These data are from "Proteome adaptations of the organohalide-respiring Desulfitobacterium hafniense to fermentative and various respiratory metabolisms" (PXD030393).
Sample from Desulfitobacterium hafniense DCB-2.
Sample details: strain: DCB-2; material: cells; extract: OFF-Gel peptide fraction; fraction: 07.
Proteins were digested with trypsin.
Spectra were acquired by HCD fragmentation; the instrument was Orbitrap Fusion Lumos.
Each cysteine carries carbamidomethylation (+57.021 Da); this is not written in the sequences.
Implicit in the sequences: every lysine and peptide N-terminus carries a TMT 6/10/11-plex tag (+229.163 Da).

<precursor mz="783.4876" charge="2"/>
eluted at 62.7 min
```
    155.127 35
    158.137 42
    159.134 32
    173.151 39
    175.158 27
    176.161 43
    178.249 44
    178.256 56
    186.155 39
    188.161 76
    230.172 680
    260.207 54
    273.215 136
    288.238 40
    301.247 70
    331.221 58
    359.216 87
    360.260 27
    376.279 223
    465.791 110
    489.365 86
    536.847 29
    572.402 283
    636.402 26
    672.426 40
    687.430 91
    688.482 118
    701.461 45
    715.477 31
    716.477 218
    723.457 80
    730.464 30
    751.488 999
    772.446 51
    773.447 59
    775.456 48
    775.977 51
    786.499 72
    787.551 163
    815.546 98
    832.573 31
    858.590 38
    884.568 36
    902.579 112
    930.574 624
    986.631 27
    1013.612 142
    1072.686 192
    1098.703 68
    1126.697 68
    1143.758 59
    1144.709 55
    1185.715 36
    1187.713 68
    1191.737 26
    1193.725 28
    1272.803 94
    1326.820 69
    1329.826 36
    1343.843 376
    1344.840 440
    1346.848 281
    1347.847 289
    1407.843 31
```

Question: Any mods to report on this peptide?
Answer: Yes. Modification list: oxidation on M5.

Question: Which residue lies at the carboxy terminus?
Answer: Lysine, written K.

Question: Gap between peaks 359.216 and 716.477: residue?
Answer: The match is lysine (K) with a TMT 6/10/11-plex tag: gap 357.261, residue mass 357.258.

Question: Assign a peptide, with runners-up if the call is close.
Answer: EKVDM(ox)IK (99%)

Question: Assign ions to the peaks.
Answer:
230.172  tag ion
331.221  a(1)
359.216  b(1)
376.279  y(1)
465.791  b(4)++
489.365  y(2)
572.402  y(3)-CH4SO
636.402  y(3)
687.430  y(4)-CH4SO
688.482  a(2)
716.477  b(2)
751.488  p-CH4SO++
786.499  y(5)-CH4SO
787.551  a(3)
815.546  b(3)
902.579  a(4)
930.574  b(4)
1013.612  b(5)-CH4SO
1126.697  b(6)-CH4SO
1143.758  y(6)-CH4SO

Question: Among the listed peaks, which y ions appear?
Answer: y1, y2 and y3.

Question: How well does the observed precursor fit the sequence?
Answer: Using the theoretical m/z of 783.4806, one obtains an error of +8.9 ppm.